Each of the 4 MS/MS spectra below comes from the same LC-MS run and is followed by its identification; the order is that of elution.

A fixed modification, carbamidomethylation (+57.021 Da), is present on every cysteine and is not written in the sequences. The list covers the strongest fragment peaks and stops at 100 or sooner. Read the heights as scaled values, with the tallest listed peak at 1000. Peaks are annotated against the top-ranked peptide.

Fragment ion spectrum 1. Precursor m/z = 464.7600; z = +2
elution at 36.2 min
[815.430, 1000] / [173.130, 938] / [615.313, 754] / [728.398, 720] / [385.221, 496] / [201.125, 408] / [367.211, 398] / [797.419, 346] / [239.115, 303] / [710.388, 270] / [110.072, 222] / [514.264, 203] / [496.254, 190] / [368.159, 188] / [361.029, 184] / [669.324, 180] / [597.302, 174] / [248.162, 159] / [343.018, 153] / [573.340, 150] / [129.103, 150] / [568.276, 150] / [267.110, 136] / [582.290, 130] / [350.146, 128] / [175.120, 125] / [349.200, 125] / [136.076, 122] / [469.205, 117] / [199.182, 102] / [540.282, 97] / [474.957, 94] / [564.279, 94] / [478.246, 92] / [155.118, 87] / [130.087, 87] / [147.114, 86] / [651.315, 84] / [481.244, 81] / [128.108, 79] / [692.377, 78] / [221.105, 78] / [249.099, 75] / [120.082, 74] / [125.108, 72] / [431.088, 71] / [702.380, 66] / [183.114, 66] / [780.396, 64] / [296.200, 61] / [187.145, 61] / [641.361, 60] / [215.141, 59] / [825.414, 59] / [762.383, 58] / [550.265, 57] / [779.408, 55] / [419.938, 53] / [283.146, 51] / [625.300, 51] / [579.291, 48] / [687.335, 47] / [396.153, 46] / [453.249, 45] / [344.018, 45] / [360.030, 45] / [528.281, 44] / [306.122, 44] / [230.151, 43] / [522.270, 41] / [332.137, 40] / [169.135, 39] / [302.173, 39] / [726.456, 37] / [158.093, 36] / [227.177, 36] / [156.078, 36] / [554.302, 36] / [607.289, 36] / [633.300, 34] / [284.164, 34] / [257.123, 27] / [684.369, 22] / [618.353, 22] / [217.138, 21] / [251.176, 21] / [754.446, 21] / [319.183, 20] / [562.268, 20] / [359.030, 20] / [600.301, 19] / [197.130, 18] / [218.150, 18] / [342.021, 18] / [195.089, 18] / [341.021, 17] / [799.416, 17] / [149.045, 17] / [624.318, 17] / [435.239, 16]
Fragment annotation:
- y1+, 147.114
- y2+, 248.162
- y3+, 385.221
- y4+, 514.264
- y5+, 615.313
- y6+, 728.398
- y7+, 815.430
- b2+, 201.125
- y1-H2O+, 129.103
- y1-NH3+, 130.087
- y2-H2O+, 230.151
- y3-H2O+, 367.211
- y4-H2O+, 496.254
- y5-H2O+, 597.302
- y6-H2O+, 710.388
- y7-H2O+, 797.419
- b2-H2O+, 183.114
- b3-H2O+, 296.200
- a2+, 173.130
- int. LT-CO, 187.145
- int. LT-H2O, 197.130
- int. LT, 215.141
- int. HT-H2O, 221.105
- int. HT, 239.115
- int. EH-H2O, 249.099
- int. EH, 267.110
- int. SLT-H2O, 284.164
- int. SLT, 302.173
- int. TEH-H2O, 350.146
- int. TEH, 368.159
- int. TEHT, 469.205
- int. LTEH, 481.244
- imm H, 110.072
Suggested sequence: ISLTEHTK
ID confidence: almost certain
PTMs: none
Theoretical neutral mass: 927.5025 Da
Precursor mass error: +3.1 ppm
Share of listed intensity explained: 67%
Bond coverage: 7 of 7

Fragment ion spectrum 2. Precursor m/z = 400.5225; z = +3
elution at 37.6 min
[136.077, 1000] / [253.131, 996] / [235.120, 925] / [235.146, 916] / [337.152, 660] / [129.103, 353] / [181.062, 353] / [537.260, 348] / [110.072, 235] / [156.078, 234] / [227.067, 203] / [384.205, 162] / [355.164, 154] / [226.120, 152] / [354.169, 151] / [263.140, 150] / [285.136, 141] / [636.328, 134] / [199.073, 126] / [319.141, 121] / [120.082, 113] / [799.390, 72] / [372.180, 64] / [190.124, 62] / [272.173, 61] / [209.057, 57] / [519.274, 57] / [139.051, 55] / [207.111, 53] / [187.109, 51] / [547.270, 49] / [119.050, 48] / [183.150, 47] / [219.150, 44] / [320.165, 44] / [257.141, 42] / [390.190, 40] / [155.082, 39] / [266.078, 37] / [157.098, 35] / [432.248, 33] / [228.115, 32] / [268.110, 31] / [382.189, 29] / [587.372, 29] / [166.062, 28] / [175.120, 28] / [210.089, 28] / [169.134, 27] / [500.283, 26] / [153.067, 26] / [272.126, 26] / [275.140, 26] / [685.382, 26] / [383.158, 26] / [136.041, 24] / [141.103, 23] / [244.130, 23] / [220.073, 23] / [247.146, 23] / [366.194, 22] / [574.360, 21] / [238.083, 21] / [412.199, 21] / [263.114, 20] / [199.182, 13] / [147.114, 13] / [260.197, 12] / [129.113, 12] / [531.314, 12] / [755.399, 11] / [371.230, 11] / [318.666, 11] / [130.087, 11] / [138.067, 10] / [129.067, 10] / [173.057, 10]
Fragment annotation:
- y1+, 156.078
- y2+, 253.131
- y3+, 390.190
- y4+, 537.260
- y5+, 636.328
- y5++, 318.666
- y6+, 799.390
- y1-H2O+, 138.067
- y2-H2O+, 235.120
- y3-H2O+, 372.180
- b2-H2O+, 227.067
- b4-H2O+, 383.158
- int. DGV, 272.126
- int. GVY, 320.165
- int. FHP, 382.189
- int. VFH, 384.205
- int. YVFH, 547.270
- imm H, 110.072
- imm F, 120.082
- imm Y, 136.077
Suggested sequence: EDGVYVFHPH
ID confidence: almost certain
PTMs: none
Theoretical neutral mass: 1198.5407 Da
Precursor mass error: +4.1 ppm
Share of listed intensity explained: 50%
Bond coverage: 6 of 9

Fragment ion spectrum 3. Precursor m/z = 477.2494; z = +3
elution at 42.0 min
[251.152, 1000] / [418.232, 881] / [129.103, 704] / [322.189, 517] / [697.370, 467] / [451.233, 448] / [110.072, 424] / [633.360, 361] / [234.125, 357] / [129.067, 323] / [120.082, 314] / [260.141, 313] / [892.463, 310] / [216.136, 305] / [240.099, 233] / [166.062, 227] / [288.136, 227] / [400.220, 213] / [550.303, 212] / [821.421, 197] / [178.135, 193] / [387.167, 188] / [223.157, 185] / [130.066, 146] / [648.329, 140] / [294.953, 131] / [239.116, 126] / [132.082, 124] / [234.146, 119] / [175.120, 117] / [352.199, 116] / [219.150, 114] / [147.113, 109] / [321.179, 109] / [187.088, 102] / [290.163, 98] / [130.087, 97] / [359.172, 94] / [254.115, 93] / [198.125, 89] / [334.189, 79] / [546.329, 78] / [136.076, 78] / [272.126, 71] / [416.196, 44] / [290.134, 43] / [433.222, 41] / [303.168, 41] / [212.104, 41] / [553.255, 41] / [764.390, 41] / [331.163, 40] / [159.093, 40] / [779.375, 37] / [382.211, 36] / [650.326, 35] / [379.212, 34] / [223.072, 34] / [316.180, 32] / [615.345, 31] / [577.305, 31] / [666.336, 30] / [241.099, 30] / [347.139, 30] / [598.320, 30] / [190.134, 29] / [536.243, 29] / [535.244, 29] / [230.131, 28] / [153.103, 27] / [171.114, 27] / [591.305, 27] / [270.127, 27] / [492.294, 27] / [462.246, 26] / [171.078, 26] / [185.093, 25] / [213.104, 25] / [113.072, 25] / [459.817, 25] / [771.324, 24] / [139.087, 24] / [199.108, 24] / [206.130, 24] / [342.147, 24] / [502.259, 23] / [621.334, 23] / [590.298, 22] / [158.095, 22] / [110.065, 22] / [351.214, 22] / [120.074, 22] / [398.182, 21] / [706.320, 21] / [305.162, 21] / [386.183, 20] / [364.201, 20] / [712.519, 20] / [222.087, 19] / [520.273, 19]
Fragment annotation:
- y1+, 147.113
- y2+, 234.146
- y3+, 321.179
- y4+, 418.232
- y5+, 546.329
- y6+, 633.360
- y8+, 821.421
- y9+, 892.463
- y11++, 590.298
- b2+, 251.152
- b3+, 352.199
- b5++, 305.162
- b6+, 666.336
- y1-H2O+, 129.103
- y1-NH3+, 130.087
- y2-H2O+, 216.136
- y3-H2O+, 303.168
- y4-H2O+, 400.220
- y6-H2O+, 615.345
- b3-H2O+, 334.189
- b4-H2O+, 520.273
- b5-H2O+, 591.305
- b6-H2O+, 648.329
- b7-H2O+, 779.375
- a2+, 223.157
- int. AG, 129.067
- int. PS, 185.093
- int. HT, 239.116
- int. PSS-H2O, 254.115
- int. TW-CO, 260.141
- int. TW-H2O, 270.127
- int. PSS, 272.126
- int. TW, 288.136
- int. AGMS, 347.139
- int. TWA, 359.172
- int. TWAG, 416.196
- imm H, 110.072
- imm W, 159.093
Suggested sequence: LHTWAGMSKPSSK
ID confidence: almost certain
PTMs: none
Theoretical neutral mass: 1428.7184 Da
Precursor mass error: +5.6 ppm
Share of listed intensity explained: 57%
Bond coverage: 11 of 12

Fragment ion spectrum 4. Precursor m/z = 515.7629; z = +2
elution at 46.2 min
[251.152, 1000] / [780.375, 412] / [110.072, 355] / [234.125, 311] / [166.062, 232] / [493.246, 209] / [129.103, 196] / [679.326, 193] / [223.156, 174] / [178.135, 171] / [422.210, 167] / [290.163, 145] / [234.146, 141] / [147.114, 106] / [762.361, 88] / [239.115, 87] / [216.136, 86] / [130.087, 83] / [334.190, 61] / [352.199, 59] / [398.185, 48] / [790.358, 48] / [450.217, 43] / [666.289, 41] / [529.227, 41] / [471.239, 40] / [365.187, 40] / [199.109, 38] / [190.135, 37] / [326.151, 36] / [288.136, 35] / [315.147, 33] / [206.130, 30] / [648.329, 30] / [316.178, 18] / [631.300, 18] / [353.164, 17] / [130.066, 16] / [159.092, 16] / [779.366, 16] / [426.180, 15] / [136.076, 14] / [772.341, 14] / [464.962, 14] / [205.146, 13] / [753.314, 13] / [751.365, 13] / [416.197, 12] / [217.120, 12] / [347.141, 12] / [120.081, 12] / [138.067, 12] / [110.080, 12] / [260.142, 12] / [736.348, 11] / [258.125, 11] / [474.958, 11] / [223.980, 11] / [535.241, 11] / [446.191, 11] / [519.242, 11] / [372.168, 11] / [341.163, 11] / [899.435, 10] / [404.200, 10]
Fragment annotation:
- y1+, 147.114
- y2+, 234.146
- y3+, 365.187
- y4+, 422.210
- y5+, 493.246
- y6+, 679.326
- y7+, 780.375
- b2+, 251.152
- b3+, 352.199
- y1-H2O+, 129.103
- y1-NH3+, 130.087
- y2-H2O+, 216.136
- y2-NH3+, 217.120
- y4-H2O+, 404.200
- y7-H2O+, 762.361
- y8-H2O++, 450.217
- b3-H2O+, 334.190
- b6-H2O+, 648.329
- b7-H2O+, 779.366
- a2+, 223.156
- int. HT, 239.115
- int. WA, 258.125
- int. TW-CO, 260.142
- int. TW, 288.136
- int. WAG, 315.147
- int. AGMS, 347.141
- int. TWAG, 416.197
- int. WAGM, 446.191
- imm H, 110.072
- imm W, 159.092
Suggested sequence: LHTWAGMSK
ID confidence: almost certain
PTMs: none
Theoretical neutral mass: 1029.5066 Da
Precursor mass error: +4.5 ppm
Share of listed intensity explained: 71%
Bond coverage: 7 of 8

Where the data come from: Taxonomy: Homo sapiens. The method of fragmentation was HCD.